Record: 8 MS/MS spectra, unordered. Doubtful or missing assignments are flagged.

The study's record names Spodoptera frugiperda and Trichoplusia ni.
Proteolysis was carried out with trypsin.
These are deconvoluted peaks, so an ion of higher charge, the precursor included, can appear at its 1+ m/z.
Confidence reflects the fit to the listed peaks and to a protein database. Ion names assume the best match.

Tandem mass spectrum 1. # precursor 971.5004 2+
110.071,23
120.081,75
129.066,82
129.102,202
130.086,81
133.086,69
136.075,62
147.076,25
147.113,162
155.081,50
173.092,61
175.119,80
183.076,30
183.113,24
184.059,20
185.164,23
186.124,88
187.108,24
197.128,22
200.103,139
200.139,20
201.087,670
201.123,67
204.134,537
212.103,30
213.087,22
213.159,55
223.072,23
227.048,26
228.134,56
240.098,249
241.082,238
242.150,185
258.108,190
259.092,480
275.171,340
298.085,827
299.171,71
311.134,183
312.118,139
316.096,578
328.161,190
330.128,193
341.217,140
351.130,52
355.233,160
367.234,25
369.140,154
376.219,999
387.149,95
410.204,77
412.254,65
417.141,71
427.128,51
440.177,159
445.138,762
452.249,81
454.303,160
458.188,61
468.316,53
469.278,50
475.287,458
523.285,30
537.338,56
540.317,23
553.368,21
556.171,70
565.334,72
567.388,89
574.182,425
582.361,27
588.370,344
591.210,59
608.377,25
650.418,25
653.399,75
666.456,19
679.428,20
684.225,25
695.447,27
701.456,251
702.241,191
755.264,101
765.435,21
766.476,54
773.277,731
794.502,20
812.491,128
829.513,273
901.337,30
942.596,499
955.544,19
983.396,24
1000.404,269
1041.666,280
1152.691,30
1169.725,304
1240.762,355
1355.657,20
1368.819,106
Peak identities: y1 +K at 147.11, y2 +G at 204.13, y3 +A at 275.17, y4 +T at 376.22, y5 +V at 475.29, y6 +L at 588.37, y7 +L at 701.46, y8 +Q at 829.51, y9 +I at 942.60, y10 +V at 1041.67, y11 +Q at 1169.73, y12 +A at 1240.76, y13 +Q at 1368.82, b3 +C[+39.9949]TA at 316.10, b4 +E at 445.14, b5 +E at 574.18, b6 +Q at 702.24, b7 +A at 773.28, b8 +Q at 901.34, b9 +V at 1000.40, y1-H2O at 129.10, y1-NH3 at 130.09, y2-H2O at 186.12, y2-NH3 at 187.11, y8-NH3 at 812.49, y11-NH3 at 1152.69, b2-H2O at 227.05, b3-H2O at 298.09, b4-H2O at 427.13, b5-H2O at 556.17, b6-H2O at 684.23, b7-H2O at 755.26, a4 at 417.14, internal-AG at 129.07, internal-TA-H2O at 155.08, internal-TA at 173.09, internal-AE-H2O at 183.08, internal-VT-H2O at 183.11, internal-VI-CO at 185.16, internal-QA at 200.10, internal-QV-CO at 200.14, internal-AE at 201.09, internal-VT at 201.12, internal-VI at 213.16, internal-QV at 228.13, internal-EQ-H2O at 240.10, internal-EE-H2O at 241.08, internal-IQ at 242.15, internal-EQ at 258.11, internal-EE at 259.09, internal-AQV at 299.17, internal-AEE-H2O at 312.12, internal-QAQ at 328.16, internal-AEE at 330.13, internal-QVI at 341.22, internal-IQL at 355.23, internal-EEQ-H2O at 369.14, internal-EEQ at 387.15, internal-AQVI at 412.25, internal-VIQL at 454.30, internal-AEEQ at 458.19, internal-IQLL at 468.32, internal-QVIQ at 469.28
Best hit: C[+39.9949]TAEEQAQVIQLLVTAGK
Certainty: 0.75
Next best: something else [0.25]

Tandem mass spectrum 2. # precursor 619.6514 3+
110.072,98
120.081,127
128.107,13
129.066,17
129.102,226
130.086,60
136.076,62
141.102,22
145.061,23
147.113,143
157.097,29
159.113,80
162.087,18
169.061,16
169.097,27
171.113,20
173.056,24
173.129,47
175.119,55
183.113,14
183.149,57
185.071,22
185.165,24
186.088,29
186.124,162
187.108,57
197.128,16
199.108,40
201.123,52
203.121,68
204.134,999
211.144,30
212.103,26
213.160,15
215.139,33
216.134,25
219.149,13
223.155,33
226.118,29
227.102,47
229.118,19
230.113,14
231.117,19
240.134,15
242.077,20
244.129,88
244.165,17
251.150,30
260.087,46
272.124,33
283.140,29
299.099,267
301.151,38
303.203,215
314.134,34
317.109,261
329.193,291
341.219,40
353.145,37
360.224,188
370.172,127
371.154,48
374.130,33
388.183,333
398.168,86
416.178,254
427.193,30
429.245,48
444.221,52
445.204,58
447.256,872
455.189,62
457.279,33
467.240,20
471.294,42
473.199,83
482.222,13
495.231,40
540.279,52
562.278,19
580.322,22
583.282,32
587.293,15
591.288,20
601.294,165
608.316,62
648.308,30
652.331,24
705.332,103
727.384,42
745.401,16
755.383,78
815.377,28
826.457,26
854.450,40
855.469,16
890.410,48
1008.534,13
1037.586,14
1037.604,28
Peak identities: y1 +R at 175.12, y3 +GP at 329.19, y4 +N[+0.9840] at 444.22, y5 +F at 591.29, y6 +G at 648.31, y7 +G at 705.33, y9 +GQ at 890.41, b2 +TQ at 230.11, b4 +QH at 495.23, b5 +I at 608.32, b6 +F at 755.38, b7 +V at 854.45, y4-NH3 at 427.19, b2-H2O at 212.10, a5 at 580.32, a6 at 727.38, a7 at 826.46, H immonium at 110.07, F immonium at 120.08
Best hit: TQQHIFVLGQGGFN[+0.9840]GPR
Certainty: 0.90
Modifications: deamidation on N14
Explained intensity: 16%
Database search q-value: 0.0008

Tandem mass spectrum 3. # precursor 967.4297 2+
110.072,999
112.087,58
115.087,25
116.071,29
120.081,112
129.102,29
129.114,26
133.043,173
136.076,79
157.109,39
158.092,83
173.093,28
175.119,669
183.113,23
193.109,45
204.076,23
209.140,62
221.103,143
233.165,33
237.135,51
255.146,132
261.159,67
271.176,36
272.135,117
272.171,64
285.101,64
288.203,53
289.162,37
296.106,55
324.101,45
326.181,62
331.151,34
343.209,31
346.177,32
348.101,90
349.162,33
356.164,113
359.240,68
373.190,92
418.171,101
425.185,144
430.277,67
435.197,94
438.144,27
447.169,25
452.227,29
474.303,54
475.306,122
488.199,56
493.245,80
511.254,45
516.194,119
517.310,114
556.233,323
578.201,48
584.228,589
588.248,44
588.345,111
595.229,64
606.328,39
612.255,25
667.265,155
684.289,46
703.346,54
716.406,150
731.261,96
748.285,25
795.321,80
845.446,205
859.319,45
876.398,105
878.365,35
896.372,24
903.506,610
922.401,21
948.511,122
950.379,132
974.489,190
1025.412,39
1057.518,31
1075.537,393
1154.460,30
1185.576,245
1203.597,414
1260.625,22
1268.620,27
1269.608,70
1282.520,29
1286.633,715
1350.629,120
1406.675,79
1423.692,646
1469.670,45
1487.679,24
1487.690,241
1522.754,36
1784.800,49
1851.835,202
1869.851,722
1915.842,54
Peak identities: y1 +R at 175.12, y2 +I at 288.20, y3 +A at 359.24, y4 +A at 430.28, y5 +S at 517.31, y6 +A at 588.35, y7 +Q at 716.41, y8 +E at 845.45, y9 +E at 974.49, y10 +T at 1075.54, y11 +Q at 1203.60, y12 +M[+15.9949] at 1350.63, y13 +H at 1487.69, b3 +C[+39.9949]GF at 348.10, b4 +V at 447.17, b5 +H at 584.23, b6 +M[+15.9949] at 731.26, b7 +Q at 859.32, y1-H2O at 157.11, y1-NH3 at 158.09, y2-NH3 at 271.18, y10-H2O at 1057.52, y11-H2O at 1185.58, y12-CH4SO at 1286.63, y13-CH4SO at 1423.69, y13-H2O at 1469.67, y14-CH4SO at 1522.75, b6-CH4SO at 667.27, b7-CH4SO at 795.32, b8-CH4SO at 896.37, b9-CH4SO at 1025.41, b10-CH4SO at 1154.46, b11-CH4SO at 1282.52, a5 at 556.23, internal-VH-CO at 209.14, internal-VH at 237.14, internal-HM[+15.9949] at 285.10, internal-QTEE at 488.20, H immonium at 110.07, R-NH3 immonium at 112.09, F immonium at 120.08, R immonium at 129.11
Best hit: C[+39.9949]GFVHM[+15.9949]QTEEQASAAIR
Certainty: 0.70
Next best: something else [0.30]

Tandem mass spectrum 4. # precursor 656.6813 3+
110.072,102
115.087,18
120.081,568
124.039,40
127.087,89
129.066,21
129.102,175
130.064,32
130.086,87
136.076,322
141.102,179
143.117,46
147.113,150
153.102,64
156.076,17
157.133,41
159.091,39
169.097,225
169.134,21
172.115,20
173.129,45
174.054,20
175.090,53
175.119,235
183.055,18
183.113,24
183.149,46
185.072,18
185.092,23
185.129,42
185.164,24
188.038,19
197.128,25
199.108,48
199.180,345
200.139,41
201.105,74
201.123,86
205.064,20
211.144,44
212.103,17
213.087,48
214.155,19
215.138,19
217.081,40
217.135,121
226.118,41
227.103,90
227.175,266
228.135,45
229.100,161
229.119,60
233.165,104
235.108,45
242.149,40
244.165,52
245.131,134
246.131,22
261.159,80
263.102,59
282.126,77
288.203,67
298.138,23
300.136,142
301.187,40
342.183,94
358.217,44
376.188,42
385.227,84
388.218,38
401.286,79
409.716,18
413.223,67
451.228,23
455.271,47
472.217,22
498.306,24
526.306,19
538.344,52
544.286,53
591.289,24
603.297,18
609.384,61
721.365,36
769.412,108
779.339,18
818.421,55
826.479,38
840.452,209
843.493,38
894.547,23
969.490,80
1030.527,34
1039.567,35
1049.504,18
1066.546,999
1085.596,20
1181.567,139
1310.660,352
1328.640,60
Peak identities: y1 +R at 175.12, y2 +L at 288.20, y3 +I at 401.29, y4 +H at 538.34, y5 +A at 609.38, y6 +C[+57.0215] at 769.41, y7 +A at 840.45, y8 +E at 969.49, y9 +P at 1066.55, y10 +D at 1181.57, y10²⁺ at 591.29, y11 +F at 1328.64, y12²⁺ +L at 721.37, b2 +AP at 169.10, b3 +M at 300.14, b4 +I at 413.22, b5 +I at 526.31, b3-H2O at 282.13, a2 at 141.10, a4 at 385.23, internal-DP-CO at 185.09, internal-PE-CO at 199.11, internal-II-CO at 199.18, internal-PM-CO at 201.11, internal-DP at 213.09, internal-MI-CO at 217.14, internal-PE at 227.10, internal-II at 227.18, internal-PM at 229.10, internal-LF-CO at 233.17, internal-FD-CO at 235.11, internal-MI at 245.13, internal-LF at 261.16, internal-FD at 263.10, internal-PEA at 298.14, internal-PMI at 342.18, internal-MII at 358.22, internal-LFD at 376.19, internal-PMII at 455.27, H immonium at 110.07, F immonium at 120.08
Best hit: APMIILFDPEAC[+57.0215]AHILR as its M+1 isotope
Certainty: 0.99
Modifications: carbamidomethylation on C12
Explained intensity: 65%
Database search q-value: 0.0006

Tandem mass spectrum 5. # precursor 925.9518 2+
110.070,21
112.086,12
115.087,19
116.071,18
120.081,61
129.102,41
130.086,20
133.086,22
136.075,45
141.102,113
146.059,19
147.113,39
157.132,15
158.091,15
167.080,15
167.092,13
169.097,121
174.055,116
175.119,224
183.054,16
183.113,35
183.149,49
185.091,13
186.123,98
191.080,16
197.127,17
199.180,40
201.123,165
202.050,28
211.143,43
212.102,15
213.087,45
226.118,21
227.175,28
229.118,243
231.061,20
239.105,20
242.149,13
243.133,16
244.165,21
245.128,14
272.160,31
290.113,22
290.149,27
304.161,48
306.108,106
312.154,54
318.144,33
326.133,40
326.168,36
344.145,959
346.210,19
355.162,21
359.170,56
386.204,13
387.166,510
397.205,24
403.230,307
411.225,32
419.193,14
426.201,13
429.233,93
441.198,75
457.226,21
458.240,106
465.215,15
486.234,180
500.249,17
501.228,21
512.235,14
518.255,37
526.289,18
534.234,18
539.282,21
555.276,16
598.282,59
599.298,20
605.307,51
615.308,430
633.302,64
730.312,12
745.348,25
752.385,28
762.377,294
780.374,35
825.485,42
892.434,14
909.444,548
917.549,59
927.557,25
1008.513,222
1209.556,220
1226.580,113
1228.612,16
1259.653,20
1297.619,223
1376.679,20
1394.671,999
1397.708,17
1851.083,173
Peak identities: y1 +R at 175.12, y2 +E at 304.16, y3 +V at 403.23, y4 +D at 518.26, y5 +P at 615.31, y6 +F at 762.38, y7 +F at 909.44, y8 +V at 1008.51, y9 +W[+31.9898] at 1226.58, y10 +A at 1297.62, y11 +P at 1394.67, b2 +LD at 229.12, b3 +D at 344.15, b4 +L at 457.23, y1-NH3 at 158.09, y3-NH3 at 386.20, y4-H2O at 500.25, y4-NH3 at 501.23, y5-NH3 at 598.28, y6-NH3 at 745.35, y9-NH3 at 1209.56, b3-H2O at 326.13, a2 at 201.12, a4 at 429.23, internal-PA-CO at 141.10, internal-PA at 169.10, internal-LP-CO at 183.15, internal-PD-CO at 185.09, internal-LP at 211.14, internal-PD at 213.09, internal-DD at 231.06, internal-FP at 245.13, internal-AW[+31.9898] at 290.11, internal-W[+31.9898]V-CO at 290.15, internal-PDV at 312.15, internal-W[+31.9898]V at 318.14, internal-DLP at 326.17, internal-PAW[+31.9898] at 387.17, internal-DLPA at 397.21, internal-DDLP at 441.20, internal-W[+31.9898]VF at 465.22, internal-PAW[+31.9898]V at 486.23, internal-PAW[+31.9898]VF at 633.30, internal-PAW[+31.9898]VFF at 780.37, R-NH3 immonium at 112.09, F immonium at 120.08
Best hit: LDDLPAW[+31.9898]VFFPDVER
Certainty: 0.90
Modifications: dioxidation on W7
Explained intensity: 80%
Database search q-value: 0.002

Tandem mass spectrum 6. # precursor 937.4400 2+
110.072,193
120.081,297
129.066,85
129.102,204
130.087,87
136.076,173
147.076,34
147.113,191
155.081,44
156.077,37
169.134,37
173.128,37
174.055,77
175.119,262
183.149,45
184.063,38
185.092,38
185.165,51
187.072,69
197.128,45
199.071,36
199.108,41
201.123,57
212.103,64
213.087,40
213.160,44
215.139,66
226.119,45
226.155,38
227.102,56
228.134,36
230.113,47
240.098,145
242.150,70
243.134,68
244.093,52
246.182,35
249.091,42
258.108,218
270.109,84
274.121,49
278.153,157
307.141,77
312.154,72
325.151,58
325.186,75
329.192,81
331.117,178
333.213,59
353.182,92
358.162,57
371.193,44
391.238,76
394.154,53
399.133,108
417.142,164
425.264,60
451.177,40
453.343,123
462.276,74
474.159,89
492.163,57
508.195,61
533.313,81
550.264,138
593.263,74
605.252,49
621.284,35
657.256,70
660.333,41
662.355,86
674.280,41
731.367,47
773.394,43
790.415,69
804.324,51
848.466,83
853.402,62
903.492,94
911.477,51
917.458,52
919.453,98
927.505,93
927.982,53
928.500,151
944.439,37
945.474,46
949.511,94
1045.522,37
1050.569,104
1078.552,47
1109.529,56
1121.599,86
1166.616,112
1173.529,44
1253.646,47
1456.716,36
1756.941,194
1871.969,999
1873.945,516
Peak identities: y1 +K at 147.11, y2 +M at 278.15, y3 +I at 391.24, y4 +A at 462.28, y5 +A at 533.31, y6 +E at 662.36, y7 +Q at 790.42, y8 +L at 903.49, y9 +F at 1050.57, y10 +A at 1121.60, b2 +EG at 187.07, y1-H2O at 129.10, y1-NH3 at 130.09, y7-NH3 at 773.39, b3-H2O at 270.11, b4-H2O at 417.14, F immonium at 120.08
Best hit: EGTM[+15.9949]STQ[+0.9840]AFLQEAAIMK as its M+1 isotope
Certainty: 0.80
Next best: EGTM[+15.9949]STQAFLQEAAIMK as its M+2 isotope [0.05]
Deamidation and a 13C precursor both add about 1 Da.

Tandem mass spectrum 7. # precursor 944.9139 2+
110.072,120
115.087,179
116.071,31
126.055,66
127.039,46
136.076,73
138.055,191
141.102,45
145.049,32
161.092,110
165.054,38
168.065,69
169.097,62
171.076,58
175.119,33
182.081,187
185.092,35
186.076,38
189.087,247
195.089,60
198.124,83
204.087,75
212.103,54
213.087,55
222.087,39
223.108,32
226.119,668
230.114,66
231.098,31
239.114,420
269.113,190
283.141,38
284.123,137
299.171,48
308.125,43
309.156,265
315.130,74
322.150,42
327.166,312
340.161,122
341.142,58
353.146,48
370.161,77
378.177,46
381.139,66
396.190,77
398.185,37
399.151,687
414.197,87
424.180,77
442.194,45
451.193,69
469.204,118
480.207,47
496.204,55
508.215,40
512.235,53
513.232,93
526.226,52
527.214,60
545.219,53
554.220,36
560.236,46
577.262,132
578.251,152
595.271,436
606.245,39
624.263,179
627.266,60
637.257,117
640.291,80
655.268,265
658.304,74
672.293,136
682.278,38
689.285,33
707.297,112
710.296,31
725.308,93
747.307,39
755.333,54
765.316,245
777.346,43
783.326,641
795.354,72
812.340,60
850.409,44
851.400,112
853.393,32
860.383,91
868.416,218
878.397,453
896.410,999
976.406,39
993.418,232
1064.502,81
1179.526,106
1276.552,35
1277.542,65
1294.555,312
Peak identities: y1 +Y at 182.08, y2 +S at 269.11, y3 +T at 370.16, y5 +PQ at 595.27, y6 +D at 710.30, y9 +PAD at 993.42, b2 +TH at 239.11, b3 +T at 340.16, b4 +E at 469.20, b5 +G at 526.23, b6 +E at 655.27, b7 +Q at 783.33, b8 +L at 896.41, b10 +PA at 1064.50, b11 +D at 1179.53, b12 +D at 1294.56, y4-H2O at 480.21, y5-H2O at 577.26, y5-NH3 at 578.25, b3-H2O at 322.15, b4-H2O at 451.19, b5-H2O at 508.22, b6-H2O at 637.26, b7-H2O at 765.32, b8-H2O at 878.40, b12-H2O at 1276.55, a7 at 755.33, a8 at 868.42, internal-PA-CO at 141.10, internal-TS-CO at 161.09, internal-PA at 169.10, internal-TS-H2O at 171.08, internal-DP-CO at 185.09, internal-TS at 189.09, internal-PQ-CO at 198.12, internal-QT-H2O at 212.10, internal-DP at 213.09, internal-PQ at 226.12, internal-QT at 230.11, internal-TE at 231.10, internal-PAD at 284.12, internal-PQT-H2O at 309.16, internal-GEQ at 315.13, internal-PQT at 327.17, internal-PADD at 399.15, internal-PQTS at 414.20, internal-DPQT at 442.19, internal-PADDP at 496.20, internal-PADDPQ at 624.26, H immonium at 110.07, Y immonium at 136.08
Best hit: THTEGEQLPADDPQTSY
Certainty: 0.99
Modifications: none
Explained intensity: 75%
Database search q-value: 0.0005
Peptide ends: one end was not made by the enzyme

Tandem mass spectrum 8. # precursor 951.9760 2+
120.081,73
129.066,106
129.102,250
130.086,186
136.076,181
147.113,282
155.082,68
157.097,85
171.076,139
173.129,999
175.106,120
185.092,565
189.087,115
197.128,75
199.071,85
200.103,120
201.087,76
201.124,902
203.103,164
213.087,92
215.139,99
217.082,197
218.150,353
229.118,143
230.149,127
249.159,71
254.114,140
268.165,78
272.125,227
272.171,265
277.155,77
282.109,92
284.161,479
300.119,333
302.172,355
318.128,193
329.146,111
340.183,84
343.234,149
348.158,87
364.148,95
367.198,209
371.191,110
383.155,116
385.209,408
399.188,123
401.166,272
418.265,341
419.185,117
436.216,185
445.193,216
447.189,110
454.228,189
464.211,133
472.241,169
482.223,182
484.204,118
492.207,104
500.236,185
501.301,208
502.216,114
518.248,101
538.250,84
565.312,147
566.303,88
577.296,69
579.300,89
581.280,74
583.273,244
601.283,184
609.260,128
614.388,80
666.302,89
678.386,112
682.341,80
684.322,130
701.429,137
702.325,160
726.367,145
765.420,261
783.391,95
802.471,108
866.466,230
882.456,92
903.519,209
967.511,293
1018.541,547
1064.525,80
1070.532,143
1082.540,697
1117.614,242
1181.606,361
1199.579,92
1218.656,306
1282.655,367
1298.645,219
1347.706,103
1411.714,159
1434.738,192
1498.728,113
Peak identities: y1 +K at 147.11, y2 +A at 218.15, y4 +SI at 418.27, y6 +LM[+15.9949] at 678.39, y7 +S at 765.42, y8 +T at 866.47, y9 +T at 967.51, y10 +D at 1082.54, y11 +V at 1181.61, y12 +T at 1282.66, y14 +SE at 1498.73, b2 +SL at 201.12, b3 +T at 302.17, y1-H2O at 129.10, y1-NH3 at 130.09, y5-CH4SO at 501.30, y6-CH4SO at 614.39, y8-CH4SO at 802.47, y9-CH4SO at 903.52, y10-CH4SO at 1018.54, y10-H2O at 1064.53, y11-CH4SO at 1117.61, y12-CH4SO at 1218.66, y13-CH4SO at 1347.71, y14-CH4SO at 1434.74, b3-H2O at 284.16, b4-H2O at 385.21, b5-H2O at 472.24, b6-H2O at 601.28, b7-H2O at 702.33, a2 at 173.13, internal-TS-H2O at 171.08, internal-TT-CO at 175.11, internal-TT-H2O at 185.09, internal-TS at 189.09, internal-LT-H2O at 197.13, internal-SE-H2O at 199.07, internal-TT at 203.10, internal-LT at 215.14, internal-SE at 217.08, internal-TSE-H2O at 300.12, internal-TSE at 318.13, internal-SLM[+15.9949] at 348.16, internal-ETVD at 445.19
Best hit: SLTTSETVDTTSLM[+15.9949]SIAK as its M+2 isotope
Certainty: 0.99
Modifications: oxidation on M14
Explained intensity: 63%
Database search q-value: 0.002